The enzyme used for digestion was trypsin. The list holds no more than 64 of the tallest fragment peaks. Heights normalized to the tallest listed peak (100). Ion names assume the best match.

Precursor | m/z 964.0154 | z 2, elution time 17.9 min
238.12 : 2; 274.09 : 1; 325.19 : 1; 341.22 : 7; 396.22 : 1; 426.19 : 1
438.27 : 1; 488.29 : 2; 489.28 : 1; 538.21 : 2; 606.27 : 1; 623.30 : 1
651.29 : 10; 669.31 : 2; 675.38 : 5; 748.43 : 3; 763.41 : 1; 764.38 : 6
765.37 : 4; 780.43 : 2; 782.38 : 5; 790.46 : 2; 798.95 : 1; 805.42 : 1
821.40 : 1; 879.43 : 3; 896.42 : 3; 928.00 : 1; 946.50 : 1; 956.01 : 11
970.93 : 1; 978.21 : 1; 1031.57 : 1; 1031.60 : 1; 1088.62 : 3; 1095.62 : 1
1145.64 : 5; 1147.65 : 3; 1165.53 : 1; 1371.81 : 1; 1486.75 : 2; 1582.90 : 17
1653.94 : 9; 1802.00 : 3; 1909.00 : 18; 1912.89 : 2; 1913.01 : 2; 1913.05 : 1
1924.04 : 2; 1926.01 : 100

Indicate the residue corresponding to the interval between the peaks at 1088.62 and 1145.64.
The separation is 57.02, consistent with glycine (G) at residue mass 57.02.

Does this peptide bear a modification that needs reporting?
Yes, it bears carbamidomethylation on C1 and oxidation on P2.

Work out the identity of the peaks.
341.22  y(3) +PPK
488.29  y(4) +F
748.43  y(6) +FI
1031.60  y(9) +PSV
1088.62  y(10) +G
1145.64  y(11) +G
1371.81  y(13) +LL
1582.90  y(15) +PN
1653.94  y(16) +A
274.09  b(2) +C(cam)P(ox)
669.31  b(6)
782.38  b(7) +L
896.42  b(9) +GG
538.21  b(5)-H2O
651.29  b(6)-H2O
764.38  b(7)-H2O
765.37  b(7)-NH3
821.40  b(8)-H2O
396.22  internal APNL
438.27  internal PNLL

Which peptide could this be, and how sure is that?
C(cam)P(ox)APNLLGGPSVFIFPPK 90%

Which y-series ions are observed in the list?
y3, y4, y6, y9, y10, y11, y13, y15 and y16.